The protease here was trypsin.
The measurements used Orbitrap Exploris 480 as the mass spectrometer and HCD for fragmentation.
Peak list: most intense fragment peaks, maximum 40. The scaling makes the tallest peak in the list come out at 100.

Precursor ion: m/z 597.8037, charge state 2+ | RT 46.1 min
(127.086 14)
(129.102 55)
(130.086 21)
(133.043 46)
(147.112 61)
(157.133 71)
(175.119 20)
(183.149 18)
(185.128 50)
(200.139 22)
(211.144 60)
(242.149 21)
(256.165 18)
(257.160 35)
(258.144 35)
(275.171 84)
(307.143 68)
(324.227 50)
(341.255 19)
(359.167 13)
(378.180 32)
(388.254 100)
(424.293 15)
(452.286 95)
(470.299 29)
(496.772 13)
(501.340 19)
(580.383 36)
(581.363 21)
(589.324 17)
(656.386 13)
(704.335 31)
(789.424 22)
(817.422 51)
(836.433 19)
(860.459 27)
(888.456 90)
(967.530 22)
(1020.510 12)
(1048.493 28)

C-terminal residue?
K (lysine).

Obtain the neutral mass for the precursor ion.
1193.593 Da; that is (m/z − 1.00728) times 2.

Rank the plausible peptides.
SDRPTFIAC(cam)K [99%]

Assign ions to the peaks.
129.10 (y1-H2O), 130.09 (y1-NH3), 133.04 (C(cam) immonium), 147.11 (y1), 307.14 (y2), 359.17 (b3), 378.18 (y3), 496.77 (y8++), 704.34 (b6), 789.42 (a7), 817.42 (b7), 836.43 (y7), 860.46 (a8), 888.46 (b8), 1048.49 (b9)

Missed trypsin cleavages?
Missed sites: 0.